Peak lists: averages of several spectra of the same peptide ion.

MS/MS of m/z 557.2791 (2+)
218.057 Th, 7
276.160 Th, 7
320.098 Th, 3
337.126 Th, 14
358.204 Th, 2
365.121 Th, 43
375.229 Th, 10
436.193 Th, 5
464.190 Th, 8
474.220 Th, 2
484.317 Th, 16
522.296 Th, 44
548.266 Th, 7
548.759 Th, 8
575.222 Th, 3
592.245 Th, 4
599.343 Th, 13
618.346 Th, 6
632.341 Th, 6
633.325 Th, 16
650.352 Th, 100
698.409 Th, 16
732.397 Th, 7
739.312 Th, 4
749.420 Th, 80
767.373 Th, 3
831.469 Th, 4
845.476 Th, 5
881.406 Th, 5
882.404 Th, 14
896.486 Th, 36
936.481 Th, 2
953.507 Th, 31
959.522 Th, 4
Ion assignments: b2 218.057, y2 276.160, a3 337.126, y3-NH3 358.204, b3 365.121, y3 375.229, a4 436.193, b4 464.190, y4 522.296, precursor-H2O^2+ 548.266, precursor-NH3^2+ 548.759, b5-NH3 575.222, b5 592.245, y5-H2O 632.341, y5-NH3 633.325, y5 650.352, y6-NH3 732.397, b6 739.312, y6 749.420, y7 896.486, y8-NH3 936.481, y8 953.507
Rank 1: C(cam)GFVQFVTR
Certainty: almost certain
Chemical formula: C50H76N14O13S
Backbone bonds with an ion: 7 of 8
Residues the ladder does not order: T8-R9

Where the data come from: The sample derives from Zea mays. How were the ions fragmented? By CID.